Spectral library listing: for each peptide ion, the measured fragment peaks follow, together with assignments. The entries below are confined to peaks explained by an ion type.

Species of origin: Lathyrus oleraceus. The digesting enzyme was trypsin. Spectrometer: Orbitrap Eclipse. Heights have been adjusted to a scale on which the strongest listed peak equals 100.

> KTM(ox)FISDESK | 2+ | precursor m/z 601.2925
129.102 100% y1-H2O,
569.294 83% p-CH4SO++,
234.145 77% y2,
1009.484 49% y9-CH4SO,
825.400 46% y7,
565.247 44% y5,
592.287 42% p-H2O++,
908.436 40% y8-CH4SO,
1073.483 37% y9,
592.781 32% p-NH3++,
972.434 32% y8,
147.113 30% y1,
345.177 28% y3-H2O,
839.398 26% b7,
678.331 25% y6,
968.440 24% b8,
363.188 22% y3,
130.086 21% y1-NH3,
216.134 14% y2-H2O,
775.398 14% b7-CH4SO,
478.215 13% y4,
991.474 13% b9-CH4SO,
904.440 13% b8-CH4SO,
1055.472 13% b9,
637.339 13% b5,
249.090 12% int. TM(ox),
396.160 10% int. TM(ox)F,
573.340 9% b5-CH4SO,
230.150 9% b2,
609.344 7% a5,
454.724 7% y8-CH4SO++,
313.187 6% b3-CH4SO,
408.197 6% int. M(ox)FI,
1037.460 5% b9-H2O,
724.374 5% b6,
547.238 5% y5-H2O,
524.255 5% b4,
332.109 5% int. SDE,
940.443 5% a8,
212.139 5% b2-H2O,
377.185 5% b3,
950.426 4% b8-H2O,
101.107 4% a1,
120.081 4% immonium F,
509.245 4% int. TM(ox)FI,
537.240 4% y9++,
295.111 4% int. M(ox)F,
213.124 3% b2-NH3,
102.055 3% immonium E,
217.118 3% y2-NH3,
486.719 3% y8++,
505.243 2% y9-CH4SO++,
445.194 2% int. ISDE
Estimated probability: 99%